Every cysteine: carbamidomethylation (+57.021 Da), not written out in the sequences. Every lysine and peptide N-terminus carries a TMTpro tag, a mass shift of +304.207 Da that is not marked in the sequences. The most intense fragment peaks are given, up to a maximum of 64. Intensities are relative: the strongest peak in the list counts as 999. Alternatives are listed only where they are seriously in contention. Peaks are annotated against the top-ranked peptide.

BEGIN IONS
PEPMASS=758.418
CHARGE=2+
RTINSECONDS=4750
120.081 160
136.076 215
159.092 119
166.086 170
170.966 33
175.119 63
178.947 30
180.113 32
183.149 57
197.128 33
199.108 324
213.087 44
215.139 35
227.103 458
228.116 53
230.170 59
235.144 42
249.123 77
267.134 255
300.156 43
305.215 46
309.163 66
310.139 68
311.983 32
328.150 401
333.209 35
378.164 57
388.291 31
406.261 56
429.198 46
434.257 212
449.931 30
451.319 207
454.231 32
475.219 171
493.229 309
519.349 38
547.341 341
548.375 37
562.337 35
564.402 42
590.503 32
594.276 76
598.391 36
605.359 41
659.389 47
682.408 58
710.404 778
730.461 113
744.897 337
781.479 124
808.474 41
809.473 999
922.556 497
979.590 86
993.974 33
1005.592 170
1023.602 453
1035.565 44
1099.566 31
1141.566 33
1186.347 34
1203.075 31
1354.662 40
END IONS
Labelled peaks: 120.081 [imm. F]; 136.076 [imm. Y]; 166.086 [y1]; 197.128 [int. IT-H2O]; 199.108 [int. TP]; 215.139 [int. IT]; 227.103 [int. PE]; 249.123 [y2-H2O]; 267.134 [y2]; 305.215 [cleaved tag]; 310.139 [int. TPE-H2O]; 328.150 [int. TPE]; 378.164 [y3-H2O]; 406.261 [a1]; 429.198 [int. TPET]; 434.257 [b1]; 475.219 [y4-H2O]; 493.229 [y4]; 519.349 [a2]; 547.341 [b2]; 594.276 [y5]; 682.408 [a3]; 710.404 [b3]; 781.479 [a4]; 809.473 [b4]; 922.556 [b5]; 1005.592 [b6-H2O]; 1023.602 [b6]
Peptide call: EIYVITPETF (firm)
Modifications: only the fixed ones
Formula: C66[13C]7H111N11[15N]2O21
Calculated mass: 1514.8193 Da
Share of listed intensity explained: 76%
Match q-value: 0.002
Precursor neutral mass: 1514.821 Da
Termini: one end was not made by the enzyme
Residues whose order the peaks leave open: P7-E8

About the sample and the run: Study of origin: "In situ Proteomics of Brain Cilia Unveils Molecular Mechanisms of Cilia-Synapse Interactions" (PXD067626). The sample was taken from Mus musculus. Sample details: extract: streptavidin-enriched biotinylated proteins; fraction: fraction 4. Proteins were digested with trypsin. Fragmentation was carried out by HCD.